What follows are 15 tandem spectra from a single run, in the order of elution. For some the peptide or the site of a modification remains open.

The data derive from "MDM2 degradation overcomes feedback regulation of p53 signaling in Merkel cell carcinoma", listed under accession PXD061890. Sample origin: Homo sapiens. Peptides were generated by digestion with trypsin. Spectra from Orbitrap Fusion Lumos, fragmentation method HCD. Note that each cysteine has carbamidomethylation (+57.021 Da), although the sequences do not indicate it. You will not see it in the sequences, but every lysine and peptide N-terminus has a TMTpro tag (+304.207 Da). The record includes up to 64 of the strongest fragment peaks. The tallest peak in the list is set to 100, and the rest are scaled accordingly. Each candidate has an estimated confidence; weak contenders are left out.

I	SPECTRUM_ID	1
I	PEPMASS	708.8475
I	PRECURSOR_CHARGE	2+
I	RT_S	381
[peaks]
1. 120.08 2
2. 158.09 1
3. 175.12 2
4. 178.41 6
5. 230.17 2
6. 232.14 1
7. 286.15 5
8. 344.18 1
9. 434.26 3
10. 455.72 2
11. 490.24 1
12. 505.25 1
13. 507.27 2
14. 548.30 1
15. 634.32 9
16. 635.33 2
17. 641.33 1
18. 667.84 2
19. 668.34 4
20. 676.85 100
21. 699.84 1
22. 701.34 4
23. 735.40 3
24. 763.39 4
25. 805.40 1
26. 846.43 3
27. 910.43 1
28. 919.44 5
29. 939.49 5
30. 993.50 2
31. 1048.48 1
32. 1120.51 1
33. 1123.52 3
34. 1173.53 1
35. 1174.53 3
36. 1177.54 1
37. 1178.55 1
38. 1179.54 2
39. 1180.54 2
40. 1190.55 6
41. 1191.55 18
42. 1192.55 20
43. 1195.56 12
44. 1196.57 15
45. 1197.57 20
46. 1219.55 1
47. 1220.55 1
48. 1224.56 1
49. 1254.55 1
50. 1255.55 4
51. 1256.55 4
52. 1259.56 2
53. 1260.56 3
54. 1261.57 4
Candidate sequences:
1. ENSQM(+15.99)FQGR - 90%
Modified residues: oxidation on M5; Matched intensity: 45%; Observed mass: 1415.680 Da
Ion assignments: 120.08 Imm-F | 158.09 y(1)-NH3 | 175.12 y(1) | 232.14 y(2) | 434.26 b(1) | 490.24 y(4)-NH3 | 507.27 y(4) | 548.30 b(2) | 635.33 b(3) | 676.85 parent-CH4SO++ | 699.84 parent-H2O++ | 735.40 a(4) | 763.39 b(4) | 805.40 y(7)-CH4SO | 846.43 b(5)-CH4SO | 910.43 b(5) | 919.44 y(8)-CH4SO | 993.50 b(6)-CH4SO | 1224.56 b(8)-H2O

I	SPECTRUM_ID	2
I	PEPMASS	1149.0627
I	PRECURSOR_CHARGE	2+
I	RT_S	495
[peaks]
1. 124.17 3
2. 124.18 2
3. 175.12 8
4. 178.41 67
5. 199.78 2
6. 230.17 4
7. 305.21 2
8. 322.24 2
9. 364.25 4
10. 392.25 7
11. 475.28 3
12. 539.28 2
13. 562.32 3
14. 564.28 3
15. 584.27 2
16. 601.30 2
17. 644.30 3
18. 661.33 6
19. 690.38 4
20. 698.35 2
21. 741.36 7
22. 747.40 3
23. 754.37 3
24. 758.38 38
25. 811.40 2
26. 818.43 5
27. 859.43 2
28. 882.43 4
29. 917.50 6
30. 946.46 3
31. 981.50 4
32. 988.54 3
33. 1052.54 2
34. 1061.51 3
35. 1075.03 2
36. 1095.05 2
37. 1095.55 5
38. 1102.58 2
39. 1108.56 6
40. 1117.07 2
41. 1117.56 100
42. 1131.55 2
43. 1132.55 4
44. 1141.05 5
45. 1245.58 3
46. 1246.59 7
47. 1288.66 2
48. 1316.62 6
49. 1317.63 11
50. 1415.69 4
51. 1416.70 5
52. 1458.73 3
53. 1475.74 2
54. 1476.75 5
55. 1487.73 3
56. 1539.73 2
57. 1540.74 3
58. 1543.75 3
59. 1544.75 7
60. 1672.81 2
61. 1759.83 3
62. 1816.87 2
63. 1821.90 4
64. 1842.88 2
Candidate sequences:
1. SM(+15.99)SQGAVANANSTPPPYER - 99%
Modified residues: oxidation on M2; Matched intensity: 39%; Observed mass: 2296.111 Da; Peptide ends: one end was not made by the enzyme
Ion assignments: 175.12 y(1) | 305.21 whole tag | 364.25 a(1) | 392.25 b(1) | 475.28 b(2)-CH4SO | 539.28 b(2) | 562.32 b(3)-CH4SO | 564.28 y(4) | 584.27 internal-PPPYE | 644.30 y(5)-NH3 | 661.33 y(5) | 690.38 b(4)-CH4SO | 741.36 y(6)-NH3 | 747.40 b(5)-CH4SO | 754.37 b(4) | 758.38 y(6) | 811.40 b(5) | 818.43 b(6)-CH4SO | 859.43 y(7) | 882.43 b(6) | 917.50 b(7)-CH4SO | 946.46 y(8) | 981.50 b(7) | 988.54 b(8)-CH4SO | 1052.54 b(8) | 1102.58 b(9)-CH4SO | 1117.07 parent-CH4SO++ | 1131.55 y(10) | 1245.58 y(11) | 1316.62 y(12) | 1415.69 y(13) | 1416.70 y(13) M+1 | 1475.74 b(13)-CH4SO | 1539.73 b(13) | 1540.74 b(13) M+1 | 1543.75 y(15)

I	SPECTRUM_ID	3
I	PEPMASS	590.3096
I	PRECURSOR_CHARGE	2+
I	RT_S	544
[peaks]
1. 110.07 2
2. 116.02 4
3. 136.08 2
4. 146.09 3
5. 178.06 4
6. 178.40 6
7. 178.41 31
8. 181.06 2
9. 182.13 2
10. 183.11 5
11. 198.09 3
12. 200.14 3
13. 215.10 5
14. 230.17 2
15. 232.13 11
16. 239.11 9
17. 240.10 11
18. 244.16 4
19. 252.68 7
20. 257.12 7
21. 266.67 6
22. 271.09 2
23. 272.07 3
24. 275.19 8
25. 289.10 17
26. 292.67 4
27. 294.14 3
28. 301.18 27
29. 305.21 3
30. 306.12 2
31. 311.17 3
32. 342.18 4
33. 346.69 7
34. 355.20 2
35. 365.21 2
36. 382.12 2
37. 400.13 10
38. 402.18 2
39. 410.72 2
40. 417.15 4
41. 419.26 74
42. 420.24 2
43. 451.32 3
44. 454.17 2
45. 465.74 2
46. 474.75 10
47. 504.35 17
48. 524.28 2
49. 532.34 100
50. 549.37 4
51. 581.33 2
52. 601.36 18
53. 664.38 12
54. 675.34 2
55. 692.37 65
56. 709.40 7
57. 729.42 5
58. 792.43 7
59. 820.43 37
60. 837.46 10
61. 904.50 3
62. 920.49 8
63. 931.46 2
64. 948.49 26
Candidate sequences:
1. NICQQVN - 80%
2. NLCQQVN - 15%
Mass alone cannot separate the I and L versions.
Observed mass: 1178.605 Da
Ion assignments, taking the likeliest candidate: 215.10 y(2)-NH3 | 232.13 y(2) | 257.12 internal-QQ | 289.10 internal-CQ | 305.21 whole tag | 342.18 y(3)-H2O | 402.18 internal-ICQ | 417.15 internal-CQQ | 419.26 b(1) | 504.35 a(2) | 532.34 b(2) | 664.38 a(3) | 675.34 b(3)-NH3 | 692.37 b(3) | 792.43 a(4) | 820.43 b(4) | 920.49 a(5) | 931.46 b(5)-NH3 | 948.49 b(5)

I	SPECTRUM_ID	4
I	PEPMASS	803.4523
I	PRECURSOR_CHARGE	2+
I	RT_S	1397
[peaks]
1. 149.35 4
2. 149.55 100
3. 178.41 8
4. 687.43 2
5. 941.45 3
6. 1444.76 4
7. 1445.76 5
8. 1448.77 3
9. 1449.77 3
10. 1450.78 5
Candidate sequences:
1. EQELDTLK with a sodium ion in place of a proton (+21.982 Da); the site is not settled - 40%
Observed mass: 1604.890 Da
Ion assignments: 941.45 b(5)

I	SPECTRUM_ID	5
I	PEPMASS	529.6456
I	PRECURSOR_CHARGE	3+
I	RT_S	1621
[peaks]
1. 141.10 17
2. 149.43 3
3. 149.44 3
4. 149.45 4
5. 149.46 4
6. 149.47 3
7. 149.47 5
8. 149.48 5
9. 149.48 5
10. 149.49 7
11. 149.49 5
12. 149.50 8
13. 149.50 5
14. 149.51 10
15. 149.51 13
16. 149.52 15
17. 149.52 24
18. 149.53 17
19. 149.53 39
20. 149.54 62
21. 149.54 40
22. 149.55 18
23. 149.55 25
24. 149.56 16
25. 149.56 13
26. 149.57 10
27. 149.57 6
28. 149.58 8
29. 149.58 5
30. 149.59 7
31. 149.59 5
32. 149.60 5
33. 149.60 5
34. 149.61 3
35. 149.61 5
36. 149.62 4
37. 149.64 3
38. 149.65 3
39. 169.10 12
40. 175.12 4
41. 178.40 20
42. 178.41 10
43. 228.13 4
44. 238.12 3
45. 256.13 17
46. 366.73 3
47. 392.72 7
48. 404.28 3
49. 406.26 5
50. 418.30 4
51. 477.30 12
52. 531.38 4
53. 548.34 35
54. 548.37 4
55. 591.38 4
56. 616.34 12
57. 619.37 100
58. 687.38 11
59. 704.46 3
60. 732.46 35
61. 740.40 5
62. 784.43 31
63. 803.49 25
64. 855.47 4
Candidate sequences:
1. TAAALAPASLT(-18.01)SAR - 40%
2. TAAALAPASLTS(-18.01)AR - 25%
3. TAAALAPAS(-18.01)LTSAR - 20%
These differ only in where the modification sits.
Observed mass: 1585.915 Da
Ion assignments, taking the likeliest candidate: 175.12 y(1) | 238.12 internal-PAS-H2O | 256.13 internal-PAS | 392.72 y(8)++ | 406.26 b(1) | 477.30 b(2) | 548.34 b(3) | 591.38 a(4) | 616.34 y(6) | 619.37 b(4) | 687.38 y(7) | 704.46 a(5) | 732.46 b(5) | 784.43 y(8) | 803.49 b(6) | 855.47 y(9)

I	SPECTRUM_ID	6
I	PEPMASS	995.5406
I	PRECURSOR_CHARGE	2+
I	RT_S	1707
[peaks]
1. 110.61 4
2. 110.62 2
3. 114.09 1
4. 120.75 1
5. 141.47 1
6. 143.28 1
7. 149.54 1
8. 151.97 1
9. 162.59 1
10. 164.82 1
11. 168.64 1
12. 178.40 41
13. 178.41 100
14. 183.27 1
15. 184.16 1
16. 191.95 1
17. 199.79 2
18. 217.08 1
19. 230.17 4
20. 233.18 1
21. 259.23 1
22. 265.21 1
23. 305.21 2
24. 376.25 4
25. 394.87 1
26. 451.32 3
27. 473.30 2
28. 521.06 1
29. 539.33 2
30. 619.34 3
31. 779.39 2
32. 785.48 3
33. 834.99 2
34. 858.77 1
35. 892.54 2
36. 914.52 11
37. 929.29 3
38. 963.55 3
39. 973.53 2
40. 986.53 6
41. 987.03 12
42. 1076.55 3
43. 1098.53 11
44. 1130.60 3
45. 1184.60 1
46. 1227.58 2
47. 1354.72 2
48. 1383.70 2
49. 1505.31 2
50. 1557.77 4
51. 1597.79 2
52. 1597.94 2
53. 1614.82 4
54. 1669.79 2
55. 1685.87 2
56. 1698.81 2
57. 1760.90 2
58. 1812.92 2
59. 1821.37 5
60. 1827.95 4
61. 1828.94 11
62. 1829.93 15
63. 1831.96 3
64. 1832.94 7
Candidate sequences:
1. ANEQLTDELAQK, carrying a sodium ion in place of a proton (+21.982 Da) at an undetermined site - 60%
Observed mass: 1989.067 Da
Ion assignments: 305.21 whole tag | 376.25 b(1) | 451.32 y(1) | 619.34 b(3) | 914.52 y(5) | 986.53 parent-H2O++ | 987.03 parent-NH3++ | 1076.55 b(7) | 1130.60 y(7) | 1227.58 b(8) | 1354.72 y(9)-NH3 | 1597.79 y(11)-NH3 | 1614.82 y(11)

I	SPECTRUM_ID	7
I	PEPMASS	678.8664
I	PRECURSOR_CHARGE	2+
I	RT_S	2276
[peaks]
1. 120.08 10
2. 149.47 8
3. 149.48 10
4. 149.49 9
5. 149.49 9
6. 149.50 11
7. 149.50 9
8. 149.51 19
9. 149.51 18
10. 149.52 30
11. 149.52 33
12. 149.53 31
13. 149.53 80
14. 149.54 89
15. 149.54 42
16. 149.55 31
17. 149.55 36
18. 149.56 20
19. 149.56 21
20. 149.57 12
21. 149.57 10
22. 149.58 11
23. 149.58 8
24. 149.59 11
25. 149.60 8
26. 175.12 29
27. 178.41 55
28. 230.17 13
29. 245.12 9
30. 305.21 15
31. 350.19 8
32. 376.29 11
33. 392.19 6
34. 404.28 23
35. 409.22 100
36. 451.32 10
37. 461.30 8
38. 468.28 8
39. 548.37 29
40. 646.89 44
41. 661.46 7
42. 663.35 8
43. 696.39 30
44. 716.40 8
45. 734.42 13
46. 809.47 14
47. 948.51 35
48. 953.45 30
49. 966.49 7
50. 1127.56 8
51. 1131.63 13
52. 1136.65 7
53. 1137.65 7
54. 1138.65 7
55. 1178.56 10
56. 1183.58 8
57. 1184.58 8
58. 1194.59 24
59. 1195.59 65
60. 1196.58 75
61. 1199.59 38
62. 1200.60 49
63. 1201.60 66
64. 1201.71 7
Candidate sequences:
1. VGWSVDFSR - 98%
Modified residues: only the fixed ones; Matched intensity: 20%; Observed mass: 1355.718 Da
Ion assignments: 120.08 Imm-F | 175.12 y(1) | 245.12 y(2)-NH3 | 305.21 whole tag | 376.29 a(1) | 392.19 y(3)-NH3 | 404.28 b(1) | 409.22 y(3) | 461.30 b(2) | 716.40 b(4)-H2O | 734.42 b(4) | 948.51 b(6) | 953.45 y(8)

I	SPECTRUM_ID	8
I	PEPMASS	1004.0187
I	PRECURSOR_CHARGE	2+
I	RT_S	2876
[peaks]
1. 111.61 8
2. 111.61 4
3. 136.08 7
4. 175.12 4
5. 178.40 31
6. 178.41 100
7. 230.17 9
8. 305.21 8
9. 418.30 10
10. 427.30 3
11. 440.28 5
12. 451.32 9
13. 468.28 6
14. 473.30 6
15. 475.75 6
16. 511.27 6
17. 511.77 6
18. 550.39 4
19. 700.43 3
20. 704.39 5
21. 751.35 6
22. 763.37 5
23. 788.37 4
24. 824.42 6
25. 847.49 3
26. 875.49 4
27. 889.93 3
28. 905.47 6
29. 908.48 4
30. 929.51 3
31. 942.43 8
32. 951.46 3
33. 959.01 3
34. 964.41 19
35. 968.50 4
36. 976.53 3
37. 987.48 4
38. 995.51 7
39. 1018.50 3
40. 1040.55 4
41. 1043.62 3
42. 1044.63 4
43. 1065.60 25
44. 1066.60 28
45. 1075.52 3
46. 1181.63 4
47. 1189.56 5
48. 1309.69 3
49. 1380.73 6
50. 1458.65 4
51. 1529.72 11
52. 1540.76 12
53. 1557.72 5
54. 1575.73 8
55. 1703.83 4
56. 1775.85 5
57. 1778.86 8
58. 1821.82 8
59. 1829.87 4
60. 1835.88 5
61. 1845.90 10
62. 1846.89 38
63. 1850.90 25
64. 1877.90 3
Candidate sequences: no confident match
Observed mass: 2006.023 Da

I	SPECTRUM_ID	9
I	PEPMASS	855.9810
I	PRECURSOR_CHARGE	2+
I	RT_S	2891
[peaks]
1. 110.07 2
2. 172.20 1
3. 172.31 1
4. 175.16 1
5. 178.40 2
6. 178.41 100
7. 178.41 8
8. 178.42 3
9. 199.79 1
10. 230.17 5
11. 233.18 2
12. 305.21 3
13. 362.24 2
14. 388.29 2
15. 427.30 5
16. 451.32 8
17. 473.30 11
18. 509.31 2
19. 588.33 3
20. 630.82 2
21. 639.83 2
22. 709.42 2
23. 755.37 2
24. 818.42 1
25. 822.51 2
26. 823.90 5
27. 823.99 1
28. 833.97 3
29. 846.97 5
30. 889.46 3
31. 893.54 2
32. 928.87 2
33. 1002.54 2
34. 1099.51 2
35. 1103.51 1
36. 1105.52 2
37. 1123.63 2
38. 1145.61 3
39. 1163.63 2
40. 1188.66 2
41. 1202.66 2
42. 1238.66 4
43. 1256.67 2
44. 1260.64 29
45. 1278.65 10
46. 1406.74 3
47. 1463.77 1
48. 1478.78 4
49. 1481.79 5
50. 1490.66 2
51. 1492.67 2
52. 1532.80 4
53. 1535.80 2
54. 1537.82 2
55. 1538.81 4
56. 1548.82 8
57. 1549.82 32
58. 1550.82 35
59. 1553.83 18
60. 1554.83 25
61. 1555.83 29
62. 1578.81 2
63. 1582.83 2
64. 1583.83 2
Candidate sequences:
1. GFSLLATEDK and a sodium ion in place of a proton (+21.982 Da), position not fixed by the fragments - 40%
Observed mass: 1709.947 Da
Ion assignments: 305.21 whole tag | 362.24 b(1) | 451.32 y(1) | 509.31 b(2) | 588.33 y(2) | 709.42 b(4) | 818.42 y(4) | 822.51 b(5) | 846.97 parent-H2O++ | 889.46 y(5) | 893.54 b(6) | 1002.54 y(6) | 1123.63 b(8) | 1202.66 y(8) | 1260.64 b(9)

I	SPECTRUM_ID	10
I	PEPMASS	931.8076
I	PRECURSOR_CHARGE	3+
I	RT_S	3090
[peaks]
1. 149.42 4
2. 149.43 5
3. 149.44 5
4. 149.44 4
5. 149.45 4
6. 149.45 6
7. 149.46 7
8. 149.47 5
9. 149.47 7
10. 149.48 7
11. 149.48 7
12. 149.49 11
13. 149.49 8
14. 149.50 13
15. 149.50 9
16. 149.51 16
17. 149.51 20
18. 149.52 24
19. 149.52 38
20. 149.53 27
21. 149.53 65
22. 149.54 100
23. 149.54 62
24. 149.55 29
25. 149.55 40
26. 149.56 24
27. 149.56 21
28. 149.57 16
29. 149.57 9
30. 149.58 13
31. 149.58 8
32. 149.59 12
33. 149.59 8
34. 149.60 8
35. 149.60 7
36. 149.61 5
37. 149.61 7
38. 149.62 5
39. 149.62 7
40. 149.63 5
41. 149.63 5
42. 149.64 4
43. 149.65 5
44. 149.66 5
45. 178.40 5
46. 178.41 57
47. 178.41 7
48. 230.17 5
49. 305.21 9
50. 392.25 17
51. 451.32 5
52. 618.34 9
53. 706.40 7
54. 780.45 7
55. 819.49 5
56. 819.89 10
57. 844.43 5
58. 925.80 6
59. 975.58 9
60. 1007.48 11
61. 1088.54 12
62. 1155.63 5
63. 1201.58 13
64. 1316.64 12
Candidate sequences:
1. SPEPEVLSTQEDLFDQSNK plus a sodium ion in place of a proton (+21.982 Da), site not determined - 40%
Observed mass: 2792.401 Da
Ion assignments: 305.21 whole tag | 392.25 b(1) | 451.32 y(1) | 618.34 b(3) | 780.45 y(4) | 925.80 parent-H2O+++ | 1088.54 y(16)++ | 1155.63 y(7) | 1201.58 y(18)++

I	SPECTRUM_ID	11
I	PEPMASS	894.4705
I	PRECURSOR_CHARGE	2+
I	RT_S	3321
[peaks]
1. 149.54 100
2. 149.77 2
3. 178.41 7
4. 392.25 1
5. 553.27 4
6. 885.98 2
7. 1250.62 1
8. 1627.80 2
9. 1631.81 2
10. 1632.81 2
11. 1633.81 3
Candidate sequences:
1. SFGPSAVLGDFGSSR - 60%
Observed mass: 1786.926 Da
Ion assignments: 392.25 b(1) | 553.27 y(5)

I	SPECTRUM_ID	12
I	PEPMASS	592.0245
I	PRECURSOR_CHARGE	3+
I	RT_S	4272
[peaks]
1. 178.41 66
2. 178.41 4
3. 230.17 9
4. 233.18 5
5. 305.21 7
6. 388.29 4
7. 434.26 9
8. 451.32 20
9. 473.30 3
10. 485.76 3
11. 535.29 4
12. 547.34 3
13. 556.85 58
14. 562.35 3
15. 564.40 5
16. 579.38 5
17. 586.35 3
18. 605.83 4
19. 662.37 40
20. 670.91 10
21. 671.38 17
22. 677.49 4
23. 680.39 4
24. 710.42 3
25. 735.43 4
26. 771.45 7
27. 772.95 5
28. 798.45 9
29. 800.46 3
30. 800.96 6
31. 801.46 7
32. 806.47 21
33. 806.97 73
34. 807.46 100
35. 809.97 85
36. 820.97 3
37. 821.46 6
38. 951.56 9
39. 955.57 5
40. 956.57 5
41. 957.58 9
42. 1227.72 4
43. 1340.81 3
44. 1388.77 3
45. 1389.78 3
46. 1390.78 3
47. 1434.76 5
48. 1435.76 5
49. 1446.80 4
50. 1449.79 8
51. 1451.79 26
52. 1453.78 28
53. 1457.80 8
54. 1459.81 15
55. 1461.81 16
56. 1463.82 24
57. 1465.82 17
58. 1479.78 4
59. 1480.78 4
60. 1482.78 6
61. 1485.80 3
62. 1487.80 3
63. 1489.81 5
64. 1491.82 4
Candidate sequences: unknown
Observed mass: 1773.052 Da

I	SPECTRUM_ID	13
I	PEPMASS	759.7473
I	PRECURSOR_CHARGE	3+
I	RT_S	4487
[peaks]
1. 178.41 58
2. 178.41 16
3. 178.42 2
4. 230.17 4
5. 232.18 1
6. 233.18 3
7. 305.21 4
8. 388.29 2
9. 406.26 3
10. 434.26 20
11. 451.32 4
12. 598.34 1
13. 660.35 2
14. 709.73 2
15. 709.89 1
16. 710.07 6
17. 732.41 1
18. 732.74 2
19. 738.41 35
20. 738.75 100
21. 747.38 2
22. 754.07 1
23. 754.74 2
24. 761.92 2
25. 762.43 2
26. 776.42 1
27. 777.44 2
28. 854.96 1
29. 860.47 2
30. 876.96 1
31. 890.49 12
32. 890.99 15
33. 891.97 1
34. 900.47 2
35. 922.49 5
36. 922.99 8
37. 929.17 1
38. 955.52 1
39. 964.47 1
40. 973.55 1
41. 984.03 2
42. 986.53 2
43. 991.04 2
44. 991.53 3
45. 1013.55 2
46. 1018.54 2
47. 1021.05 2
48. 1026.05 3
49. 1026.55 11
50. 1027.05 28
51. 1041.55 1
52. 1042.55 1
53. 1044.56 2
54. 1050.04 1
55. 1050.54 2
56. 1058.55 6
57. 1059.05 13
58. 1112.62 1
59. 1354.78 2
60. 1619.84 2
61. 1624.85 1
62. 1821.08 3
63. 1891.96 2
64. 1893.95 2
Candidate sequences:
1. EPESILQVLSQM(+15.99)EK plus a sodium ion in place of a proton (+21.982 Da), site not determined - 40%
Observed mass: 2276.220 Da
Ion assignments: 305.21 whole tag | 406.26 a(1) | 434.26 b(1) | 451.32 y(1) | 660.35 b(3) | 738.41 parent-CH4SO+++ | 747.38 b(4) | 754.07 parent-NH3+++ | 860.47 b(5) | 890.49 y(13)-CH4SO++ | 890.99 y(13)-CH4SO++ M+1 | 900.47 y(5)-CH4SO | 922.49 y(13)++ | 922.99 y(13)++ M+1 | 964.47 y(5) | 973.55 b(6) | 1013.55 y(6)-CH4SO | 1112.62 y(7)-CH4SO

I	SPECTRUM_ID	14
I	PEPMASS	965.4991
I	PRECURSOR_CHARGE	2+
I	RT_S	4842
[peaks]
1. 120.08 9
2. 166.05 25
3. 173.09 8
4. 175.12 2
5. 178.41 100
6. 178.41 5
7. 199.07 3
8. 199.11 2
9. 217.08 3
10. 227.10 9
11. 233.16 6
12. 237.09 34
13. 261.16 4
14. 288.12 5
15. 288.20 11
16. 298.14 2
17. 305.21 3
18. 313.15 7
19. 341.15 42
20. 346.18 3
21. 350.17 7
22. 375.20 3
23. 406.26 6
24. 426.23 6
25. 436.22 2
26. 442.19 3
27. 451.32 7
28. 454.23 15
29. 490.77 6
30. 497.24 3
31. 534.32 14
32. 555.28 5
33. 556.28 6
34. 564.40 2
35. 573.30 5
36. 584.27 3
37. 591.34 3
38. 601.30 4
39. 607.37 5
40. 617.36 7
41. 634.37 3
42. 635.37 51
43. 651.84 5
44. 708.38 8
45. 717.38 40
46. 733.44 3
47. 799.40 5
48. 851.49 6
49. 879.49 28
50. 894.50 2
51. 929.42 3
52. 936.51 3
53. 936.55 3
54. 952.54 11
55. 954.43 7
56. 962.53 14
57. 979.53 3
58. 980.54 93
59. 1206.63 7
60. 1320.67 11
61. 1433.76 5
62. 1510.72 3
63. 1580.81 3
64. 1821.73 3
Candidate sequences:
1. TQTPFTPENLFLAM(+15.99) - 99%
Modified residues: oxidation on M14; Matched intensity: 62%; Observed mass: 1928.984 Da; Peptide ends: one end was not made by the enzyme
Ion assignments: 120.08 Imm-F | 166.05 y(1) | 173.09 y(2)-CH4SO | 199.11 internal-TP | 227.10 internal-PE | 233.16 internal-LF-CO | 237.09 y(2) | 261.16 internal-LF | 305.21 whole tag | 341.15 internal-PEN | 346.18 internal-TPF | 350.17 y(3) | 375.20 internal-NLF | 406.26 b(1) | 442.19 internal-TPEN | 454.23 internal-PENL | 497.24 y(4) | 534.32 b(2) | 601.30 internal-PENLF | 607.37 a(3) | 617.36 b(3)-H2O | 635.37 b(3) | 851.49 a(5) | 879.49 b(5) | 952.54 a(6) | 962.53 b(6)-H2O | 980.54 b(6) | 1206.63 b(8) | 1320.67 b(9) | 1433.76 b(10) | 1580.81 b(11)

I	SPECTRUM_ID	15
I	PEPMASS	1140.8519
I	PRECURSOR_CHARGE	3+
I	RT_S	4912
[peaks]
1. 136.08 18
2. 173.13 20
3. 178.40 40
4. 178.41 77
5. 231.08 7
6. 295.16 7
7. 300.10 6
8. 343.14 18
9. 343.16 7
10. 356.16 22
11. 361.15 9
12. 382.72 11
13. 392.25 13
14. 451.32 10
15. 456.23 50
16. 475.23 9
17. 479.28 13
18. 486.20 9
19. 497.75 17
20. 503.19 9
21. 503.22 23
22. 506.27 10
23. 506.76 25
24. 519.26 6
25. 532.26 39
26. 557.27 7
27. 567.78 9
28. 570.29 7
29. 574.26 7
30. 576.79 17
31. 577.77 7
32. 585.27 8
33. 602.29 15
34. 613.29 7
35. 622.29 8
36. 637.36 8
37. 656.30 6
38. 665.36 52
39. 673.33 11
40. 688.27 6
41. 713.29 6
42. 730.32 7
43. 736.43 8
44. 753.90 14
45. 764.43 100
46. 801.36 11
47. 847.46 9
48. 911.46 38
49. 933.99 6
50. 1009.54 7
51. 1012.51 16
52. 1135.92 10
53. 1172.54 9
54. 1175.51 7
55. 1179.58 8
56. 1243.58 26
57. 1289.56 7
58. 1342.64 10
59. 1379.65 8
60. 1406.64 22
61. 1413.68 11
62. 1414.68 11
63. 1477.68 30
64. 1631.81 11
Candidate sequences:
1. SSWVM(+15.99)TCAYAPSGNFVACGGLDNICSIY - 90%
Modified residues: oxidation on M5; Matched intensity: 49%; Observed mass: 3419.534 Da; Peptide ends: one end was not made by the enzyme
Ion assignments: 136.08 Imm-Y | 295.16 y(2) | 343.14 internal-ICS-H2O | 343.16 internal-LDN | 356.16 internal-PSGN | 361.15 internal-ICS | 392.25 b(1) | 479.28 b(2) | 503.19 internal-DNIC | 503.22 internal-PSGNF | 602.29 internal-PSGNFV | 637.36 a(3) | 665.36 b(3) | 736.43 a(4) | 764.43 b(4) | 847.46 b(5)-CH4SO | 911.46 b(5) | 1012.51 b(6) | 1172.54 b(7) | 1179.58 b(8)-CH4SO | 1243.58 b(8) | 1342.64 b(9)-CH4SO | 1406.64 b(9) | 1413.68 b(10)-CH4SO | 1414.68 b(10)-CH4SO M+1 | 1477.68 b(10)